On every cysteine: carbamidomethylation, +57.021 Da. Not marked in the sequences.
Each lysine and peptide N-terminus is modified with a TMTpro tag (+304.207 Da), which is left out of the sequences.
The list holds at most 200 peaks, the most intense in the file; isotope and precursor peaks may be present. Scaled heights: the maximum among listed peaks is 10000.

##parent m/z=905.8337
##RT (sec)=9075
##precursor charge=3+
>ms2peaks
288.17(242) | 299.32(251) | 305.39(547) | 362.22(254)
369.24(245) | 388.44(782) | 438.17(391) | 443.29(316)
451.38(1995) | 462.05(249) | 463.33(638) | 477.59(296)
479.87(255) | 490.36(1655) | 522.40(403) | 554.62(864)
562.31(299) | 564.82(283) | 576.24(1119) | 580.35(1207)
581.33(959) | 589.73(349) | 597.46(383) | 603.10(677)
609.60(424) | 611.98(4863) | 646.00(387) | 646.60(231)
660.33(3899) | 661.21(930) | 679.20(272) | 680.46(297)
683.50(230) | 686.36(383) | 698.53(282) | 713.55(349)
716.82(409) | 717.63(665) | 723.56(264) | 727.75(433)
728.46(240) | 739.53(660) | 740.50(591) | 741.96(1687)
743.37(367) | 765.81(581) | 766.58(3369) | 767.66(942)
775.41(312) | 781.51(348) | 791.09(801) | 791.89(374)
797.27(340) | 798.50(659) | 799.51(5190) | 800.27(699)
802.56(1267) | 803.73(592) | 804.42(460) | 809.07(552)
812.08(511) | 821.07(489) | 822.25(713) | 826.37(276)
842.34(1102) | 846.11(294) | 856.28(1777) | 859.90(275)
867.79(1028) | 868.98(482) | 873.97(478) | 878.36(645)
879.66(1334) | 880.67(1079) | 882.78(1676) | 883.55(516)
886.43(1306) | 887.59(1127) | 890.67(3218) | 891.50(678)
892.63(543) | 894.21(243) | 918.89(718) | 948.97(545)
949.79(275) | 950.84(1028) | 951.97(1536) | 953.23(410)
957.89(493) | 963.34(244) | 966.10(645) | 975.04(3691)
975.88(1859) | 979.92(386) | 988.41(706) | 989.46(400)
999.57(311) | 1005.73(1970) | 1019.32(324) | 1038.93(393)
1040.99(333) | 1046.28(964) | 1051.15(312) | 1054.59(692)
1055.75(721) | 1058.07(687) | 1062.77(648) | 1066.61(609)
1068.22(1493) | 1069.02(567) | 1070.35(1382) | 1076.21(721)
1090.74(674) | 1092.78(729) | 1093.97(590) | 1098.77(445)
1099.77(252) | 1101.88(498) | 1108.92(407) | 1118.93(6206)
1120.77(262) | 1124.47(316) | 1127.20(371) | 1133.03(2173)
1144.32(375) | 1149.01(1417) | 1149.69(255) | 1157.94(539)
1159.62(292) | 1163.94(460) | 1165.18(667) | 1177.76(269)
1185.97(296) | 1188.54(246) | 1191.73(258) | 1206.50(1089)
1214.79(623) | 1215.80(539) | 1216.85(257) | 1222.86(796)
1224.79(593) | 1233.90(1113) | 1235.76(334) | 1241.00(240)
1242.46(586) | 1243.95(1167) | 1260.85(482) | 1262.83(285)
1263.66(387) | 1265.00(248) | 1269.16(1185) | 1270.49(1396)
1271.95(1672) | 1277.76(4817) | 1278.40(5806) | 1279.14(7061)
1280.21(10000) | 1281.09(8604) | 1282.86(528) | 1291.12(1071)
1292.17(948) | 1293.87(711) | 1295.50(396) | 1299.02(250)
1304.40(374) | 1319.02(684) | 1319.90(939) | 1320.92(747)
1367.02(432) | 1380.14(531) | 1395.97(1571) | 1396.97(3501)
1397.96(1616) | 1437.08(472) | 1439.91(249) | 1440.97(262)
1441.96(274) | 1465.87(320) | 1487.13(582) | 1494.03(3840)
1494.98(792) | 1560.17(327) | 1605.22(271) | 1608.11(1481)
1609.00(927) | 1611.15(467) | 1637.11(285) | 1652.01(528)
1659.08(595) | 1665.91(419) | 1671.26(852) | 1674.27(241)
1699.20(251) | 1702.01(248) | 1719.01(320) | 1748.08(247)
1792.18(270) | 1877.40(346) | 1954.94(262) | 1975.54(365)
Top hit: KLEENPYDLDAW[Dioxidation]SILIR
Assignment confidence: 90%
Modifications: dioxidation on W12
Elemental formula: C111[13C]14H197N25[15N]4O37
Error: +0.6 ppm
Intensity explained: 23%
Cleavages seen: 8 of 16
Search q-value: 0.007
Taxon: Homo sapiens
Residues the ladder does not order: K1-E3, A11-R17
Fragment assignments:
- y7, 890.67
- y8, 1005.73
- y9, 1118.93
- y10, 1233.90
- y11, 1396.97
- y12, 1494.03
- y13, 1608.11
- b3, 979.92
- b4, 1108.92
- b5, 1222.86
- b5^2+, 611.98
- b6, 1319.90
- b8^2+, 799.51
- b9^2+, 856.28
- y6-NH3, 802.56
- a3, 951.97
- y6-NH3 13C, 803.73
- y7 13C, 891.50
- b6 13C, 1320.92
- y11 13C, 1397.96
- y12 13C, 1494.98
- y13 13C, 1609.00

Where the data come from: Derived from Homo sapiens. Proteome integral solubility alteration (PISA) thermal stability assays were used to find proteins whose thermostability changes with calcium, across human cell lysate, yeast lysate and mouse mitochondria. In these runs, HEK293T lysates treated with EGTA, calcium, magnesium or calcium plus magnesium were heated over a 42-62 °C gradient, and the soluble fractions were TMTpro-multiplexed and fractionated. Recorded for this sample: strain: HEK293T; material: cell lysate, soluble fraction after heating; treatment: thermal gradient 42-62 °C (PISA). Protease for the digest: trypsin. Spectra were acquired by CID fragmentation; the instrument was Orbitrap Eclipse. Fragment m/z values are accurate only to about 0.5.